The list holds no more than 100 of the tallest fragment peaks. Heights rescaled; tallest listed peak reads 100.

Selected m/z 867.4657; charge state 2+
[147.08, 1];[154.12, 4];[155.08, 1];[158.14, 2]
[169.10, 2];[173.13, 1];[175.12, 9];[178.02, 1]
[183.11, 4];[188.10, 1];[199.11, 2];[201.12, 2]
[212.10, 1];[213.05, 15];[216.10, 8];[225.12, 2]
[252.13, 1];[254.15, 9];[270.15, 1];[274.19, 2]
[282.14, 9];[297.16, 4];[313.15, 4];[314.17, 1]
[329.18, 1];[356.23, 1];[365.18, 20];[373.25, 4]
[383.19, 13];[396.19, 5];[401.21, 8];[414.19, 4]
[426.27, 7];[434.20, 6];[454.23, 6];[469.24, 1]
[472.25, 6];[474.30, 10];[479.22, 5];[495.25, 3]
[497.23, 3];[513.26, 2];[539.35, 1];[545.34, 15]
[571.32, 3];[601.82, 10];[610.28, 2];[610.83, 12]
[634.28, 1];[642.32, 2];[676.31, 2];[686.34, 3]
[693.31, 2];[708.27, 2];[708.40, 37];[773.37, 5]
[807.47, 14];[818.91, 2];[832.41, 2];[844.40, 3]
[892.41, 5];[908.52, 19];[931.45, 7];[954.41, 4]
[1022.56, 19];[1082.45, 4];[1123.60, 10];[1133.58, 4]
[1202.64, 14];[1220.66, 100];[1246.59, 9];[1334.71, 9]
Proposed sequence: QAVTNPTNTVYATK(+70.04)R (confidence 0.90)
PTMs: butyrylation on K14
Molecular formula: C75H124N22O25
Monoisotopic mass: 1732.9108 Da
Share of listed intensity explained: 61%
Bond coverage: 11 of 14
Protein match: Uncharacterized protein (CHLRE_09g393200v5, A0A2K3DDD4)
Protein's organism: Chlamydomonas reinhardtii
Observed mass: 1732.917 Da
Order taken from the database: Q1-T4
Peak identities:
int. VT-CO 173.13
y1 175.12
int. VT-H2O 183.11
int. TN-CO 188.10
int. PT 199.11
int. VT 201.12
int. NP 212.10
int. TN 216.10
b3-NH3 282.14
int. TNP 313.15
y2-NH3 356.23
y2 373.25
b4-NH3 383.19
int. TNPT 414.19
y3 474.30
b5-NH3 497.23
int. PTNTV 513.26
y4 545.34
y10^2 610.83
y5 708.40
y6 807.47
y7 908.52
y8 1022.56
y9 1123.60
y10 1220.66
y11 1334.71

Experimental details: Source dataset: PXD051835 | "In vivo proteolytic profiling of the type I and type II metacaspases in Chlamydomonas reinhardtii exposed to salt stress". The biological material was derived from Chlamydomonas reinhardtii. The study maps in vivo protease substrates of the two metacaspases (type I and type II) of the green alga Chlamydomonas reinhardtii under standard conditions and salt stress. Wild type and each metacaspase mutant were differentially labelled at protein N-termini, mixed 1:1, and N-terminal peptides enriched, giving four mixed samples (two mutants by two conditions). Cleavage enzyme: trypsin. Instrument: Q Exactive HF.